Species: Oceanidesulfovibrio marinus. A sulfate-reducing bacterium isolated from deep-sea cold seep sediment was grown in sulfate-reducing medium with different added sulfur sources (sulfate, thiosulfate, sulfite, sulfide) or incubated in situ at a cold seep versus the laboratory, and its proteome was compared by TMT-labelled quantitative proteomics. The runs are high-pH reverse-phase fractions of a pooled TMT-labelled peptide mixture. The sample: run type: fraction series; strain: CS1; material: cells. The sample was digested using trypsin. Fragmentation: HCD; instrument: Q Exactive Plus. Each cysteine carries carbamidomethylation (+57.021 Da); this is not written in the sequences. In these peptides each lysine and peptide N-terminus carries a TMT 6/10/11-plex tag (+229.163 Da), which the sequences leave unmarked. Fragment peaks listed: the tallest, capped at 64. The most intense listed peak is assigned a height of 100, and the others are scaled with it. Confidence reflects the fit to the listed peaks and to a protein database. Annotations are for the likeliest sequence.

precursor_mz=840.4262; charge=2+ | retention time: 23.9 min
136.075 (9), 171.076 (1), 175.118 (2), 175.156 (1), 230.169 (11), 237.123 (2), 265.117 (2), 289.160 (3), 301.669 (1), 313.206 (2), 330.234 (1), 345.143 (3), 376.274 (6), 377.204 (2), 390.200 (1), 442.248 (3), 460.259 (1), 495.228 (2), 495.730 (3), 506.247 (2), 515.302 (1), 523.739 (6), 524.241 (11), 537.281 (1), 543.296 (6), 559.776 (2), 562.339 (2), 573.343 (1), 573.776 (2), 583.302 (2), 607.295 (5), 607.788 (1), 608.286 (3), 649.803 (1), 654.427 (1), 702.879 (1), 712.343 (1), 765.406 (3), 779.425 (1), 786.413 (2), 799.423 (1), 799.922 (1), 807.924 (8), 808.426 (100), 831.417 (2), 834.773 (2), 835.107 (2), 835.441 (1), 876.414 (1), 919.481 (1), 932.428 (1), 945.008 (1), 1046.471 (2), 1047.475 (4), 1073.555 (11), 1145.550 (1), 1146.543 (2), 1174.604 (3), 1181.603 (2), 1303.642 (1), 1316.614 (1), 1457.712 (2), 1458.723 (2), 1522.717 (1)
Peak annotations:
tag ion	230.17
y1	376.27
b1	377.20
b2-CH4SO	442.25
b2	506.25
y9 2+	537.28
b3-CH4SO	543.30
y3	562.34
b3	607.30
parent-CH4SO 2+	808.43
parent-H2O 2+	831.42
y7	919.48
b8	932.43
y9	1073.56
y10	1174.60
y11	1303.64
Match: M(+15.99)ETPGGGGWGEK (prob. 0.90)
Elemental formula: C67[13C]8H116N16[15N]2O23S
Precursor error: -0.7 ppm
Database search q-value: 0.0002
Stretches of unproven order: P4-G5, G10-E11